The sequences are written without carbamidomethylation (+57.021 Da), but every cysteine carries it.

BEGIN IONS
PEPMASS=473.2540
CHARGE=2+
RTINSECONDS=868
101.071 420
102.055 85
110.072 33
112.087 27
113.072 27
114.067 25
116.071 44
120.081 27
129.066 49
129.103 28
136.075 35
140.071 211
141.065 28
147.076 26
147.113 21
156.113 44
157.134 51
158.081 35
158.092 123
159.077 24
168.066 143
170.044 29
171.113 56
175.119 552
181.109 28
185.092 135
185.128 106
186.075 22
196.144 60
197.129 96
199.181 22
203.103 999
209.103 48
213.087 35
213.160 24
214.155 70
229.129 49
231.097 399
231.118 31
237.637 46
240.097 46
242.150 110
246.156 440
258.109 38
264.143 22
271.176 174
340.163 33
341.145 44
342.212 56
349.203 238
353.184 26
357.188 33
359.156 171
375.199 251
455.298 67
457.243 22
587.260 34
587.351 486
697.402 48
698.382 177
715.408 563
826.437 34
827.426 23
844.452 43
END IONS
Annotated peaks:
- y1 +R, 175.119
- y2 +A, 246.156
- y3 +E, 375.199
- y4++ +V, 237.637
- y5 +I, 587.351
- y6 +Q, 715.408
- y7 +E, 844.452
- b2 +TE, 231.097
- b3 +Q, 359.156
- y1-NH3, 158.092
- y2-NH3, 229.129
- y3-H2O, 357.188
- y4-NH3, 457.243
- y6-H2O, 697.402
- y6-NH3, 698.382
- y6-H2O++, 349.203
- y7-H2O, 826.437
- y7-NH3, 827.426
- b2-H2O, 213.087
- b3-H2O, 341.145
- a2, 203.103
- int IV, 213.160
- int QI-CO, 214.155
- int EQ-H2O, 240.097
- int QI, 242.150
- int EQ, 258.109
- imm. Q, 101.071
- imm. E, 102.055
- imm. R-NH3, 112.087
Plausible peptides:
  TEQIVEAR: 0.99
Mods: none
Calculated mass: 944.4927 Da
Bonds covered: 7 of 7
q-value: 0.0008
Precursor neutral mass: 944.493 Da

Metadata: The digest was prepared with trypsin. Instrument: Q Exactive HF, HCD.